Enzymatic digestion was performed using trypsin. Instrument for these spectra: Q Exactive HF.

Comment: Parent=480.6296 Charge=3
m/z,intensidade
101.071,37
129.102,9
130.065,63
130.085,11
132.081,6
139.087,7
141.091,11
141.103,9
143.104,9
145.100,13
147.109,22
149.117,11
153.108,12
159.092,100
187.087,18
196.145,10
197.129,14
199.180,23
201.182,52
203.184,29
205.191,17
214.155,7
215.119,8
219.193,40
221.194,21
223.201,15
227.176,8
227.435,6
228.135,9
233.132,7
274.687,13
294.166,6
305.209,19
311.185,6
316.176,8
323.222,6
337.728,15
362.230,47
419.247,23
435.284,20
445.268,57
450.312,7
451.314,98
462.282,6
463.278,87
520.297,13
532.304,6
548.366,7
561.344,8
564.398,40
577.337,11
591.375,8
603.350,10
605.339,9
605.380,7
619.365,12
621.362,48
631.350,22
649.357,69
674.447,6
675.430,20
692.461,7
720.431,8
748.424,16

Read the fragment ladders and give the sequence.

With m/z 480.6296 and charge 3+, the precursor has a neutral mass of 1438.867 Da.

y ladder from the C-terminus, baseline water + proton = 19.018:
y1 451.314: +432.296 = K(+304.21)
y2 564.398: +113.084 = L/I
y3 692.461: +128.063 = Q
Mass difference, last y ion to MH+: 747.41 = a gap, not read here

b ions read from the N-terminal end; the starting point is a proton (1.007):
b1 362.230: +361.223 = G with the terminal +304.21
b2 463.278: +101.048 = T
b3 649.357: +186.079 = W
b4 748.424: +99.067 = V
From the last b ion up to MH+ less water: 673.44 = a gap, not read here

The match is the peptide (itraq8)-GTWVQLK(itraq8). Its calculated mass is 1438.876 Da. Telling L from I takes more than these masses.

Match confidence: 99%
Assignments: 451.314 y1, 564.398 y2, 692.461 y3, 362.230 b1, 463.278 b2, 649.357 b3, 748.424 b4, 674.447 y3-H2O, 675.430 y3-NH3, 445.268 b2-H2O, 631.350 b3-H2O, 435.284 a2, 621.362 a3, 720.431 a4, 101.071 immonium Q, 159.092 immonium W, 305.209 whole tag